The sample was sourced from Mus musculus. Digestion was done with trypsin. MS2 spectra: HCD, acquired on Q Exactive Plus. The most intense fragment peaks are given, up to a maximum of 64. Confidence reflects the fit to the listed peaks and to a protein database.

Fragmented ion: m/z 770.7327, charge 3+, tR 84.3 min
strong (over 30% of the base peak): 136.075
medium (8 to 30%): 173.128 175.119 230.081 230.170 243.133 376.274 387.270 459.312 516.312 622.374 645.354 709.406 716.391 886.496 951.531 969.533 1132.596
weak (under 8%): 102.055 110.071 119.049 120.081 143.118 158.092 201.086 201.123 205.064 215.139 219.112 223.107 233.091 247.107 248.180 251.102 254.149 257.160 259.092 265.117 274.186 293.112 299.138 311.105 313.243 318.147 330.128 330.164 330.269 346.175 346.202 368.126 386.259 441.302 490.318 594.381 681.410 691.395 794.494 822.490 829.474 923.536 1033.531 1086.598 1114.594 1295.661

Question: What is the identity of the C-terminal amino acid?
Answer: R, that is, arginine.

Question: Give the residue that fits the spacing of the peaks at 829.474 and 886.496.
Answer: The spacing of 57.022 matches glycine (G), whose residue mass is 57.021.

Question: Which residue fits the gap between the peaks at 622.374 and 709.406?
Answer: The gap amounts to 87.032; the matching residue is serine (S) at residue mass 87.032.

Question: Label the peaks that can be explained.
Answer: 102.055 immonium E | 136.075 immonium Y | 158.092 y1-NH3+ | 173.128 internal SL-CO | 175.119 y1+ | 201.086 internal AE | 201.123 internal SL | 205.064 internal M(ox)G | 215.139 internal LE-CO | 223.107 internal YS-CO | 230.170 whole tag | 233.091 internal YS-H2O | 243.133 internal LE | 251.102 internal YS | 257.160 y2-NH3+ | 259.092 internal EE | 265.117 internal EY-CO | 274.186 y2+ | 293.112 internal EY | 311.105 internal YM(ox) | 318.147 internal M(ox)GL | 330.128 internal AEE | 330.164 internal SLE | 346.202 b4-H2O++ | 368.126 internal YM(ox)G | 387.270 y3+ | 441.302 b2-H2O+ | 459.312 b2+ | 516.312 y4+ | 594.381 a3+ | 622.374 b3+ | 645.354 y5+ | 681.410 a4+ | 691.395 b4-H2O+ | 709.406 b4+ | 716.391 y6+ | 794.494 a5+ | 822.490 b5+ | 829.474 y7+ | 886.496 y8+ | 923.536 a6+ | 951.531 b6+ | 969.533 y9-CH4SO+ | 1033.531 y9+ | 1086.598 a7+ | 1114.594 b7+ | 1132.596 y10-CH4SO+ | 1295.661 y11-CH4SO+

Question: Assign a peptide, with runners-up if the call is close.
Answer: TK(tmt)YSLEYYM(ox)GLAEELVR
Confidence in the match: confident, 99%

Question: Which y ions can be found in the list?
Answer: y1, y2, y3, y4, y5, y6, y7, y8 and y9.

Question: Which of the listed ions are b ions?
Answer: b2, b3, b4, b5, b6 and b7.